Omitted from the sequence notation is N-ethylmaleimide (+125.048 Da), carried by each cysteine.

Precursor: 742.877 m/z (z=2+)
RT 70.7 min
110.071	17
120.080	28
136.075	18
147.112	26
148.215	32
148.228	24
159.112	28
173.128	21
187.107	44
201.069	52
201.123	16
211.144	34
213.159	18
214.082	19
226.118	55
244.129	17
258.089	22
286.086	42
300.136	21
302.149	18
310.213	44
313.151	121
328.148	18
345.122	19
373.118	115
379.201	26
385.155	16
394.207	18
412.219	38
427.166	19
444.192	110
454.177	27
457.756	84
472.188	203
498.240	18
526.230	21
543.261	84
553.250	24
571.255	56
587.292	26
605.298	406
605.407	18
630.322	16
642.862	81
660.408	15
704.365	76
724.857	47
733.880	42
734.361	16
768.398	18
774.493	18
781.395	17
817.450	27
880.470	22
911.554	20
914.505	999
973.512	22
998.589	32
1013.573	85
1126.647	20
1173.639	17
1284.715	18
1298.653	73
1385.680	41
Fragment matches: 147.112 = y1 +K | 379.201 = y3 +TM | 605.298 = y5 +PE | 704.365 = y6 +V | 817.450 = y7 +L | 914.505 = y8 +P | 457.756 = y8++ | 1013.573 = y9 +V | 1298.653 = y11 +GC | 1385.680 = y12 +S | 187.107 = b2 +VS | 244.129 = b3 +G | 472.188 = b4 +C | 571.255 = b5 +V | 781.395 = b7 +PL | 880.470 = b8 +V | 587.292 = y5-H2O | 226.118 = b3-H2O | 454.177 = b4-H2O | 553.250 = b5-H2O | 159.112 = a2 | 444.192 = a4 | 543.261 = a5 | 733.880 = precursor-H2O++ | 734.361 = precursor-NH3++ | 211.144 = internal PL | 213.159 = internal LV | 258.089 = internal GC-CO | 286.086 = internal GC | 310.213 = internal VPL | 328.148 = internal PET | 373.118 = internal SGC | 385.155 = internal GCV
Putative peptide: VSGCVPLVPETMK
Certainty: 99%
Chemical formula: C65H109N15O20S2
Calculated monoisotopic mass: 1483.7415 Da
Share of listed intensity explained: 77%
Bond coverage: 10 of 12
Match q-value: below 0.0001
Precursor neutral mass: 1483.739 Da

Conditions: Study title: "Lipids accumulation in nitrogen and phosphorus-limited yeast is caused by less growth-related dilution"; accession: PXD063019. Organisms in this study: Yarrowia lipolytica and Rhodotorula toruloides. Peptides were produced with trypsin as the protease. Peptide fragmentation: HCD.